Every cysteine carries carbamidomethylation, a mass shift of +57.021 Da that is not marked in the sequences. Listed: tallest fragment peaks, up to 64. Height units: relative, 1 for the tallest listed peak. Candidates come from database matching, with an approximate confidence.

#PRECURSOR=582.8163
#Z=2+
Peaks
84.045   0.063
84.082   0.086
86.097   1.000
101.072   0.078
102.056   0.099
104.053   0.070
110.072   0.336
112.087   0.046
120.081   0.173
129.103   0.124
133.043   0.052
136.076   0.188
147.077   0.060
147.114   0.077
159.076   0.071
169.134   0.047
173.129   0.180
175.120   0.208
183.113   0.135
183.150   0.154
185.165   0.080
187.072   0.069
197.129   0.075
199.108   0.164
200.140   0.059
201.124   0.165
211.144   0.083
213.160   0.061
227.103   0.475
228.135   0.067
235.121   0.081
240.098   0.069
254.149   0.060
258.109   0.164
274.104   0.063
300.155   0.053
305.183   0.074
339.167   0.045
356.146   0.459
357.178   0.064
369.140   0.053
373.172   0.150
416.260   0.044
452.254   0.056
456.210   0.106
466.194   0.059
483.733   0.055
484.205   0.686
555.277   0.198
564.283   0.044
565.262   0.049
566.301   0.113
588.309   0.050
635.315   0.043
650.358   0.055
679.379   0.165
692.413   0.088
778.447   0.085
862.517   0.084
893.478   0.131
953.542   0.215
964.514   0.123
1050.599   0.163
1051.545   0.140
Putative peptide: LSADVINFSAK
Certainty: high, 99%
Alternatives: n/a
Elemental formula: C52H85N13O17
Matched intensity: 37%
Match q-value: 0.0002
Protein: Aspartate carbamoyltransferase (pyrB, A0ABY3ZA94)
Protein positions: 67-77
Organism: Streptomyces rimosus
Neutral mass: 1163.618 Da
Order not fixed by the main ion series: S9-A10
Interpreted peaks: 147.114 is y1 | 305.183 is y3 | 452.254 is y4 | 566.301 is y5 | 679.379 is y6 | 778.447 is y7 | 893.478 is y8 | 964.514 is y9 | 1051.545 is y10 | 201.124 is b2 | 129.103 is y1-H2O | 200.140 is y2-H2O | 183.113 is b2-H2O | 254.149 is b3-H2O | 173.129 is a2 | 274.104 is int(SAD) | 373.172 is int(SADV) | 84.082 is imm. K-NH3 | 86.097 is imm. L/I | 120.081 is imm. F

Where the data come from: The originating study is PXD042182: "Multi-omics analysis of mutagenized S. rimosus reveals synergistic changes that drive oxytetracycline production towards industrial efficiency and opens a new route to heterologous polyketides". Taxon: Streptomyces rimosus subsp. rimosus. Experimental condition: material: cells. The digest was prepared with trypsin. Mass spectrometer used: Q Exactive HF. Where isotope peaks gave a fragment's charge, it was converted to its singly charged m/z.